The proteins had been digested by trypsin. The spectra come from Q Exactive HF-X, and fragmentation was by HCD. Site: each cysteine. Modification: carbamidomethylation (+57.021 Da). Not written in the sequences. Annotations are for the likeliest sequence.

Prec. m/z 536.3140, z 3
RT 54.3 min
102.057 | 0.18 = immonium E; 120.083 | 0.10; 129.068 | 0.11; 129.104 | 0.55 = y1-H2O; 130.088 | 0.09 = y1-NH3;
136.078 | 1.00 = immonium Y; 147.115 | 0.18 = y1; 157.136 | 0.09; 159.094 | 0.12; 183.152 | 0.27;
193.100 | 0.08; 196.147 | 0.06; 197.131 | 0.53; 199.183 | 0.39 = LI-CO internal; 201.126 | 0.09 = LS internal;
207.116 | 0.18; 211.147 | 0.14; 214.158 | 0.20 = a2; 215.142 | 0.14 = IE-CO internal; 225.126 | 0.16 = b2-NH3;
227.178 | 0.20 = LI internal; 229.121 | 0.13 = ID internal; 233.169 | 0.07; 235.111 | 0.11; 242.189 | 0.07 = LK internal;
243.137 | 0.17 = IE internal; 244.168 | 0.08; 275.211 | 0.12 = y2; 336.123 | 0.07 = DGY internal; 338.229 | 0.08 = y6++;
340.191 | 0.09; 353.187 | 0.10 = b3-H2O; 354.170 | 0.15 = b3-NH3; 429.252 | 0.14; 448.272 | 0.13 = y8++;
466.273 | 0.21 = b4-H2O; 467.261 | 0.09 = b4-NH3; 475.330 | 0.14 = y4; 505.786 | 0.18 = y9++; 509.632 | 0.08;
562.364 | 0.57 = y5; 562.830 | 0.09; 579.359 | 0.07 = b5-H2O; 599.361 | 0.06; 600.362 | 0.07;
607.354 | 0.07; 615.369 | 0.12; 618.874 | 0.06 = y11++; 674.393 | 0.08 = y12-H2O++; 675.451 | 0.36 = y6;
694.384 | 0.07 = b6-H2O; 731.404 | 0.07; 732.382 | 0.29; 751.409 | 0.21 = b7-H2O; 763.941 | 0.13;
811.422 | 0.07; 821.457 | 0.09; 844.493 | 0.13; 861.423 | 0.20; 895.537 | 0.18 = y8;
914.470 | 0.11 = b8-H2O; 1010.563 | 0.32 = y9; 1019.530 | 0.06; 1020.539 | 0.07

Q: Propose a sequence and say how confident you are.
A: QIELIDGYLSSLKK - 99%

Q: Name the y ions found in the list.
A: y1, y2, y4, y5, y6, y8, y9 and y11.

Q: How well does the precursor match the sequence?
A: A theoretical m/z of 536.3065 puts the error at +13.9 ppm.